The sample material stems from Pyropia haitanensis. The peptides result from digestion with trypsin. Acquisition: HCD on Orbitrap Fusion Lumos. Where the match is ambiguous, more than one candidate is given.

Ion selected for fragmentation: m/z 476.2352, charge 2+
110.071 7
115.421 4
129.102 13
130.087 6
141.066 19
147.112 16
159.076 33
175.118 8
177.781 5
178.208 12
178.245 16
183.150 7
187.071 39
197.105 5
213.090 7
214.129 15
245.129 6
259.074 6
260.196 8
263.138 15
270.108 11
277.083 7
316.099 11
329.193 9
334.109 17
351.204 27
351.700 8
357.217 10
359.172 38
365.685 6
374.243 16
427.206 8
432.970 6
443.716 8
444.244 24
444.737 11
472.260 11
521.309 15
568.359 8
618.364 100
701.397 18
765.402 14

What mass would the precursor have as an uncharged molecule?
950.456 Da, found by subtracting 1.00728 from the m/z and multiplying the difference by 2.

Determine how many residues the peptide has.
8 residues in total.

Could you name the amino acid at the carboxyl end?
Lysine, written K.

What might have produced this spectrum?
GEM(ox)PFNLK, probability 99%

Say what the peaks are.
618.364	y5
187.071	b2
359.172	internal-PFN
159.076	a2
701.397	y6-CH4SO
334.109	b3
374.243	y3
147.112	y1
521.309	y4
765.402	y6
129.102	y1-H2O
472.260	internal-PFNL
270.108	b3-CH4SO
316.099	b3-H2O
357.217	y3-NH3
260.196	y2
245.129	internal-PF
130.087	y1-NH3

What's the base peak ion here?
m/z 618.364, ion y5, the last 5 residues (PFNLK), charge 1+.

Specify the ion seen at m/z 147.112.
Ion: y1. m/z: 147.112. Corresponds to the last residue (K), charge 1+.

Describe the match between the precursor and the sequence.
Calculated m/z 476.2339 implies an error of +2.8 ppm.